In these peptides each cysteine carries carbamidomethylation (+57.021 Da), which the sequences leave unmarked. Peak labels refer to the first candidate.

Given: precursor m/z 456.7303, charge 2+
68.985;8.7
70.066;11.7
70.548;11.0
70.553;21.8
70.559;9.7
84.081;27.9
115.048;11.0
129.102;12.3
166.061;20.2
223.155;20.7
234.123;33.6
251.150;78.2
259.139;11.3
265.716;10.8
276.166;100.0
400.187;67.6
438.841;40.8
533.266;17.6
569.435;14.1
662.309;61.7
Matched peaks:
276.166 → y(2)
533.266 → y(5)
662.309 → y(6)
400.187 → y(7)++
251.150 → b(2)
259.139 → y(2)-NH3
223.155 → a(2)
First choice: LHEAADTR - 99%
Modifications: none
Formula: C37H61N13O14
Calculated mass: 911.4461 Da
Mass error: -0.1 ppm
Share of listed intensity explained: 60%
Backbone bonds with an ion: 4 of 7
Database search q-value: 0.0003
Observed mass: 911.446 Da
Residues the ladder does not order: A4-D6, T7-R8

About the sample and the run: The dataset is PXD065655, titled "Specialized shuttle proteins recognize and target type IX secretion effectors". The origin of the sample is Flavobacterium johnsoniae. Sample conditions: strain: CJ1827 (streptomycin-resistant derivative of ATCC 17061); material: cell lysate; medium: Casitone Yeast Extract (CYE); extract: anti-GFP co-immunoprecipitation after DSSO cross-linking. The peptides result from digestion with trypsin. The mass spectrometer used for acquisition was Q Exactive Plus. Fragment peaks have been charge-reduced to 1+ wherever their charge could be determined.